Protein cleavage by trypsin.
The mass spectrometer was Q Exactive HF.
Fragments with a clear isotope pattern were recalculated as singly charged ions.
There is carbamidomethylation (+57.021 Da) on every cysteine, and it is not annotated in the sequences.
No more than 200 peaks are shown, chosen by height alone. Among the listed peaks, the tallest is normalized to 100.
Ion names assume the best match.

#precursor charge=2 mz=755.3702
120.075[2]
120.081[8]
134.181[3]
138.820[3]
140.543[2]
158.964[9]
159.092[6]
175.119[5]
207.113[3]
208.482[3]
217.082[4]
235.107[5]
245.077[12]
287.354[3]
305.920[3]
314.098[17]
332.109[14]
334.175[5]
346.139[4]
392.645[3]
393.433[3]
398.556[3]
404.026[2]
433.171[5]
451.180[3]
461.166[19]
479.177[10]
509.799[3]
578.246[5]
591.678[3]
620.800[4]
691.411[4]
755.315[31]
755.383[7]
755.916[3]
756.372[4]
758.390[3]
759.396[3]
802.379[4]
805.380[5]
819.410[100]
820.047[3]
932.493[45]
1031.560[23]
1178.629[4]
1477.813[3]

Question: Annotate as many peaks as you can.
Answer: 175.12 is y1, 819.41 is y7, 932.49 is y8, 1031.56 is y9, 1178.63 is y10, 245.08 is b2, 332.11 is b3, 479.18 is b4, 578.25 is b5, 802.38 is y7-NH3, 314.10 is b3-H2O, 461.17 is b4-H2O, 217.08 is a2, 451.18 is a4, 207.11 is internal SF-CO, 235.11 is internal SF, 334.18 is internal SFV, 120.08 is imm. F

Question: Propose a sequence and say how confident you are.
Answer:
  DESFVLPYQAANR (confidence 99%)

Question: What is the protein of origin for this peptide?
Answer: Uncharacterized protein (NVIE_1297, A0A060HJR8), residues 40 to 52.

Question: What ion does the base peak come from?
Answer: m/z 819.410 is due to y7, that is, the last 7 residues (PYQAANR), charge 1+.

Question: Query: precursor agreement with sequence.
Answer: The theoretical m/z is 755.3703, which gives an error of -0.1 ppm.

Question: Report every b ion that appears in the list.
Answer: b2, b3, b4 and b5.